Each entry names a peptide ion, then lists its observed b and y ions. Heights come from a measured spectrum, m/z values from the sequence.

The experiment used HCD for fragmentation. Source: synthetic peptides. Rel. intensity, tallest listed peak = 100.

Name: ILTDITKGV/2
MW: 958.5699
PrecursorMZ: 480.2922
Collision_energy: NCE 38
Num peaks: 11
118.086 4 y1
175.108 7 y2
227.175 54 b2
303.203 100 y3
328.223 3 b3
404.250 60 y4
443.250 5 b4
517.334 23 y5
632.361 19 y6
733.409 35 y7
846.493 10 y8

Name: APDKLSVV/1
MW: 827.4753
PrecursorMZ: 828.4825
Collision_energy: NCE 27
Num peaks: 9
169.097 6 b2
284.124 8 b3
412.219 35 b4
525.303 90 b5
545.366 11 y5
612.335 41 b6
660.393 6 y6
711.404 100 b7
757.445 7 y7

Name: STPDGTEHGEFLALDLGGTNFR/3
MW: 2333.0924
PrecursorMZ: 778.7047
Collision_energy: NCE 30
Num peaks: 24
175.119 4 y1
189.087 15 b2
322.187 3 y2
382.706 3 y7^2
436.230 3 y3
537.278 5 y4
594.299 27 y5
636.281 4 b12^2
651.321 100 y6
671.799 5 b13^2
764.405 35 y7
785.855 4 b15^2
879.432 49 y8
967.474 4 y18^2
992.516 18 y9
1011.401 3 b10
1024.987 3 y19^2
1063.553 14 y10
1073.514 23 y20^2
1158.470 6 b11
1271.554 4 b12
1342.591 8 b13
1509.770 1 y14
1570.702 1 b15

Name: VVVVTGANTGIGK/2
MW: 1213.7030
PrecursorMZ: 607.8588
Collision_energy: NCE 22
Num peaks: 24
147.113 1 y1
199.144 100 b2
204.134 17 y2
298.213 78 b3
317.218 2 y3
374.240 3 y4
397.281 31 b4
409.722 6 y9^2
459.256 5 y10^2
475.287 4 y5
498.329 21 b5
508.790 36 y11^2
555.350 3 b6
558.325 3 y12^2
589.330 7 y6
626.387 3 b7
660.367 10 y7
717.389 61 y8
818.437 91 y9
898.499 1 b10
917.505 54 y10
1011.583 5 b11
1016.573 55 y11
1115.642 1 y12